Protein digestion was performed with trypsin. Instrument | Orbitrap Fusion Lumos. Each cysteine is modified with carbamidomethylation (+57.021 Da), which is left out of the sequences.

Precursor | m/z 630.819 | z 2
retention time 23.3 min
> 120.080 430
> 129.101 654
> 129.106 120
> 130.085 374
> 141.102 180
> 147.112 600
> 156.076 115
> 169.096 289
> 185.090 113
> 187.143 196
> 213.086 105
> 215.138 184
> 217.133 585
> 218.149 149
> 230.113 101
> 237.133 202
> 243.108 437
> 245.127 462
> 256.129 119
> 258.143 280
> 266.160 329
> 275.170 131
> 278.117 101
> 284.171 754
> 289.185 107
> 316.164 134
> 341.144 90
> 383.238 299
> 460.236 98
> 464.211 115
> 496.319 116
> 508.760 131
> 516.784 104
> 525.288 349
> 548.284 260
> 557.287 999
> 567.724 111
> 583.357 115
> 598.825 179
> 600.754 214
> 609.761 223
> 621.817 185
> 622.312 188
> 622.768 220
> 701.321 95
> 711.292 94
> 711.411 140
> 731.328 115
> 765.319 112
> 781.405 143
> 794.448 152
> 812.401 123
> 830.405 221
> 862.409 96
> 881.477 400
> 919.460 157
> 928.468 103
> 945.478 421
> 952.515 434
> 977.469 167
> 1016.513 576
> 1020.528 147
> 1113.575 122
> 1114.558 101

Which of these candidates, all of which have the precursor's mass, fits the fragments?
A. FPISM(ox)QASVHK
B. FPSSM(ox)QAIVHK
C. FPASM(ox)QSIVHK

C
Match counts for b and y ions: 9 for A, 11 for B and 15 for C.

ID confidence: 0.99
Peak identities:
120.080 F immonium
129.101 y1-H2O
130.085 y1-NH3
141.102 internal PA-CO
147.112 y1
169.096 internal PA
217.133 a2
237.133 internal VH
245.127 b2
256.129 internal PAS
266.160 y2-H2O
284.171 y2
316.164 b3
383.238 y3
496.319 y4
508.760 y9++
525.288 y10-CH4SO++
548.284 y10-H2O++
557.287 y10++
583.357 y5
598.825 prec-CH4SO++
621.817 prec-H2O++
622.312 prec-NH3++
701.321 b7-CH4SO
711.411 y6
765.319 b7
794.448 y7-CH4SO
881.477 y8-CH4SO
945.478 y8
952.515 y9-CH4SO
977.469 b9
1016.513 y9
1113.575 y10